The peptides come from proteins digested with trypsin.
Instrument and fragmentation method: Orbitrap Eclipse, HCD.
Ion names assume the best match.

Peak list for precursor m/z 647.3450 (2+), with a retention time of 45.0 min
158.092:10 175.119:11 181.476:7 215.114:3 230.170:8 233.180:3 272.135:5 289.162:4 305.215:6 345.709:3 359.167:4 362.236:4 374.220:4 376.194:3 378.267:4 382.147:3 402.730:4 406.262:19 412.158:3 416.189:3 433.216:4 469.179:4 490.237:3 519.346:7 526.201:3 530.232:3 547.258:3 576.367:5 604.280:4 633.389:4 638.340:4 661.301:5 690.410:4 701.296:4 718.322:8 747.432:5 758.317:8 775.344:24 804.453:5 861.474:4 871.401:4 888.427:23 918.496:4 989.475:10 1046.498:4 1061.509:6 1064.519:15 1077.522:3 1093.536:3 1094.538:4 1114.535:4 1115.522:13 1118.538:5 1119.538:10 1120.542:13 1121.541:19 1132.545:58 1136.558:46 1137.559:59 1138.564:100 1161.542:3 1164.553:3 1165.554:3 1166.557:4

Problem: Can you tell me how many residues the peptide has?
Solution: 13 residues.

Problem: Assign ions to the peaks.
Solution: 775.344 -> y(11), 888.427 -> y(12), 406.262 -> b(1), 175.119 -> y(1), 158.092 -> y(1)-NH3, 718.322 -> y(10), 758.317 -> y(11)-NH3, 519.346 -> b(2), 305.215 -> whole tag, 272.135 -> y(3)-NH3, 576.367 -> b(3), 661.301 -> y(9), 804.453 -> b(7), 747.432 -> b(6), 378.267 -> a(1), 861.474 -> b(8), 690.410 -> b(5), 701.296 -> y(10)-NH3, 638.340 -> precursor-H2O 2+, 433.216 -> y(5), 918.496 -> b(9), 289.162 -> y(3), 359.167 -> y(4)-NH3, 633.389 -> b(4), 871.401 -> y(12)-NH3, 604.280 -> y(8), 547.258 -> y(7), 490.237 -> y(6), 416.189 -> y(5)-NH3, 530.232 -> y(7)-NH3, 215.114 -> y(2)-NH3, 376.194 -> y(4)

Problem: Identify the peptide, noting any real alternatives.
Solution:
- (+304.21)-TLGGGGGGGSGGR: confident